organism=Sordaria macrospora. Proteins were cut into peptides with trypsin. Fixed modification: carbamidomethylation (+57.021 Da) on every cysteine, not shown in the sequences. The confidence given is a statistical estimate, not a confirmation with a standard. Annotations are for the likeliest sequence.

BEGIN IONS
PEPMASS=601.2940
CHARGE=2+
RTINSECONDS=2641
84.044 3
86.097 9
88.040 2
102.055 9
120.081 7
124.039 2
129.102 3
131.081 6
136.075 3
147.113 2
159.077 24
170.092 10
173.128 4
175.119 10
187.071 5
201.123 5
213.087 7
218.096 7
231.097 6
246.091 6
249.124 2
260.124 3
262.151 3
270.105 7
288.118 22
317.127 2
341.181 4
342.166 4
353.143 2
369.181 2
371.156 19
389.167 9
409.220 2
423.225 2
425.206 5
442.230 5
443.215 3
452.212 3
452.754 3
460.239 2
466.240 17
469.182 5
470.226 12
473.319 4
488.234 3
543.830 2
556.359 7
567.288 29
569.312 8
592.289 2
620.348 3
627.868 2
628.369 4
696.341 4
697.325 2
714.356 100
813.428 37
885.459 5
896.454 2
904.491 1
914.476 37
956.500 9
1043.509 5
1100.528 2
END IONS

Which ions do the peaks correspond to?
175.119 [y1 +R], 262.151 [y2 +S], 409.220 [y3 +F], 466.240 [y4 +G], 567.288 [y5 +T], 714.356 [y6 +F], 813.428 [y7 +V], 914.476 [y8 +T], 1043.509 [y9 +E], 1100.528 [y10 +G], 159.077 [b2 +TG], 288.118 [b3 +E], 389.167 [b4 +T], 488.234 [b5 +V], 696.341 [y6-H2O], 697.325 [y6-NH3], 896.454 [y8-H2O], 270.105 [b3-H2O], 371.156 [b4-H2O], 470.226 [b5-H2O], 131.081 [a2], 260.124 [a3], 460.239 [a5], 592.289 [prec-H2O++], 173.128 [int(TV-CO)], 187.071 [int(GE)], 201.123 [int(TV)], 213.087 [int(ET-H2O)], 231.097 [int(ET)], 249.124 [int(FT)], 84.044 [Imm-E-H2O], 102.055 [Imm-E], 120.081 [Imm-F]

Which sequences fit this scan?
TGETVFTGFSR [firm]

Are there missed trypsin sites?
The peptide contains none.

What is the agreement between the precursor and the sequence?
Calculation gives m/z 601.2960, hence an error of -3.4 ppm.